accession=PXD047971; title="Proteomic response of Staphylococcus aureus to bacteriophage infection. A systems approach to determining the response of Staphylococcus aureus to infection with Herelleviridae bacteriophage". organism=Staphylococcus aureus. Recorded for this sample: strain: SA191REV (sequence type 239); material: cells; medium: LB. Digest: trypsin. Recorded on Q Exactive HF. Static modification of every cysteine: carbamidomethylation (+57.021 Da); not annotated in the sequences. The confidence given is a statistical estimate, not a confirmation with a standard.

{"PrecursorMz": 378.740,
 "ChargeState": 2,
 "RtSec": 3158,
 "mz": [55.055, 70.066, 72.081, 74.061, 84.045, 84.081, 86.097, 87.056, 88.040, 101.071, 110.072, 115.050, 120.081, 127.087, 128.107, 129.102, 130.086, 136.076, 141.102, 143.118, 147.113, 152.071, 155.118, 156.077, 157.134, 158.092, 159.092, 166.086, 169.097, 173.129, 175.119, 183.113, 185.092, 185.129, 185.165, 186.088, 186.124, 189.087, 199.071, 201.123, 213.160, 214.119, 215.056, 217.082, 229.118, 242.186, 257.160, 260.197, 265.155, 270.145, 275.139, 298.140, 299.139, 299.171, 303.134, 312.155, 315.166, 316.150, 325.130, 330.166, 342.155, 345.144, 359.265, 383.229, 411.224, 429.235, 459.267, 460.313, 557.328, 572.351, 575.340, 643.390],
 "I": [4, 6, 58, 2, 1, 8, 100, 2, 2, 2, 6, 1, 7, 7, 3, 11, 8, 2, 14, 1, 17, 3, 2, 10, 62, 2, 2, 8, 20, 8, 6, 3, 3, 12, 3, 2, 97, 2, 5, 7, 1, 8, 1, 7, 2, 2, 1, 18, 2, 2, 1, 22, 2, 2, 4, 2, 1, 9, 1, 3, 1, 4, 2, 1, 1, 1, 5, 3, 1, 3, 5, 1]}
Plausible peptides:
1. LALGQVR [90%]
PTMs: none | Explained intensity: 40% | Backbone bonds with an ion: 4 of 6
Matched peaks: L/I immonium (86.097), a2 (157.134), V immonium (72.081), b2 (185.129), y1 (175.119), y4 (459.267), y5 (572.351), Q immonium (101.071), int LGQ (299.171), y1-NH3 (158.092), Q-NH3 immonium (84.045), y2-NH3 (257.160), y6 (643.390)